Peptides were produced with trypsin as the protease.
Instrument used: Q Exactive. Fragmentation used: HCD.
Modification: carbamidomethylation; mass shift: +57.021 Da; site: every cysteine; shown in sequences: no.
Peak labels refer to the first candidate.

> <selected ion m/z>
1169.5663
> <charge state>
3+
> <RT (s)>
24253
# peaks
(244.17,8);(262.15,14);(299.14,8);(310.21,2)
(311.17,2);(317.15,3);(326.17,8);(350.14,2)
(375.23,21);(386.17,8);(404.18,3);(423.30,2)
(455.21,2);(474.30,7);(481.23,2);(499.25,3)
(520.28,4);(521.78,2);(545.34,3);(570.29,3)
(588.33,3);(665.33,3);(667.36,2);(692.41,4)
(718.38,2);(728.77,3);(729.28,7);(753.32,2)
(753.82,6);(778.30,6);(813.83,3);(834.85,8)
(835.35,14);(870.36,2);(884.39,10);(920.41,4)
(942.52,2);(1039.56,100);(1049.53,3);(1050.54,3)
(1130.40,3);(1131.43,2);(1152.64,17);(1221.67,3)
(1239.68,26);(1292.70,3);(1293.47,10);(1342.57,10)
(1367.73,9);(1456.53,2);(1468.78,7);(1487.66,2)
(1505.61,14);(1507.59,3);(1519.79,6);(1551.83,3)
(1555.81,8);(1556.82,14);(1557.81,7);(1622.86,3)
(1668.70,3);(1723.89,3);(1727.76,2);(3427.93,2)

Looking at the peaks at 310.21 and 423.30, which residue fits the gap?
The spacing comes out at 113.09. That corresponds to leucine or isoleucine (L/I), residue mass 113.08.

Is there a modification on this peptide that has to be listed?
The answer is no.

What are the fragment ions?
* 262.15 = y2 +SR
* 375.23 = y3 +I
* 474.30 = y4 +V
* 545.34 = y5 +A
* 692.41 = y6 +F
* 942.52 = y8 +SY
* 1039.56 = y9 +P
* 520.28 = y9(2+)
* 1152.64 = y10 +L
* 1239.68 = y11 +S
* 1367.73 = y12 +Q
* 1468.78 = y13 +T
* 1555.81 = y14 +S
* 310.21 = b3 +VLP
* 423.30 = b4 +I
* 667.36 = b6 +DE
* 1342.57 = b12
* 1505.61 = b13 +Y
* 1668.70 = b14 +Y
* 1221.67 = y11-H2O
* 299.14 = internal STQ-H2O
* 317.15 = internal STQ
* 326.17 = internal PID
* 404.18 = internal STQS
* 455.21 = internal PIDE
* 665.33 = internal PSYFAV
* 1556.82 = y14 13C

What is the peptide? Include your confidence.
VLPIDENSDDDEYYVAISTQSLPSYFAVISR [secure]

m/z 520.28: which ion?
The m/z 520.28 peak is y9(2+), meaning the last 9 residues (PSYFAVISR), charge 2+.

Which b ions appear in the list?
b3, b4, b6, b12, b13 and b14.